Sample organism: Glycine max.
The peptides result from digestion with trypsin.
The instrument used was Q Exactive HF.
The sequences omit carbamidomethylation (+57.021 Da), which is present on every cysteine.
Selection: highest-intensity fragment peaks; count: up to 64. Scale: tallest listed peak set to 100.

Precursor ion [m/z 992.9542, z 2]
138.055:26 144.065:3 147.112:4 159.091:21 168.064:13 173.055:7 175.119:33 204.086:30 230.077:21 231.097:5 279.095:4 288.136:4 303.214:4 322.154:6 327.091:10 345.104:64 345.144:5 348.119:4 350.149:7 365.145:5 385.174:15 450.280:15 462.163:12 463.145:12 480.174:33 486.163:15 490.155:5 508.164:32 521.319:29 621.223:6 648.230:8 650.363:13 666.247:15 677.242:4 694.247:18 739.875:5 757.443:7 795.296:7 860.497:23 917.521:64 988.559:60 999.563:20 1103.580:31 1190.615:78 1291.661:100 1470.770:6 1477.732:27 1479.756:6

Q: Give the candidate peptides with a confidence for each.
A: DGGDYWTSDAGPLEAFKR, 0.99

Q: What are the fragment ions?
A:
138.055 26 ?
144.065 3 ?
147.112 4 ?
159.091 21 imm W
168.064 13 ?
173.055 7 b2
175.119 33 y1
204.086 30 ?
230.077 21 b3
231.097 5 ?
279.095 4 int(DY)
288.136 4 int(WT)
303.214 4 y2
322.154 6 int(YW-CO)
327.091 10 b4-H2O
345.104 64 b4
345.144 5 ?
348.119 4 ?
350.149 7 int(YW)
365.145 5 ?
385.174 15 ?
450.280 15 y3
462.163 12 ?
463.145 12 ?
480.174 33 a5
486.163 15 ?
490.155 5 b5-H2O
508.164 32 b5
521.319 29 y4
621.223 6 ?
648.230 8 ?
650.363 13 y5
666.247 15 a6
677.242 4 ?
694.247 18 b6
739.875 5 ?
757.443 7 ?
795.296 7 b7
860.497 23 y7
917.521 64 y8
988.559 60 y9
999.563 20 ?
1103.580 31 y10
1190.615 78 y11
1291.661 100 y12
1470.770 6 ?
1477.732 27 y13
1479.756 6 ?

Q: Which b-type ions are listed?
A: b2, b3, b4, b5, b6 and b7.

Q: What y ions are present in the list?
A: y1, y2, y3, y4, y5, y7, y8, y9, y10, y11, y12 and y13.

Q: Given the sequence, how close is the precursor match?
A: The theoretical value, m/z 992.9554, yields a relative error of -1.2 ppm.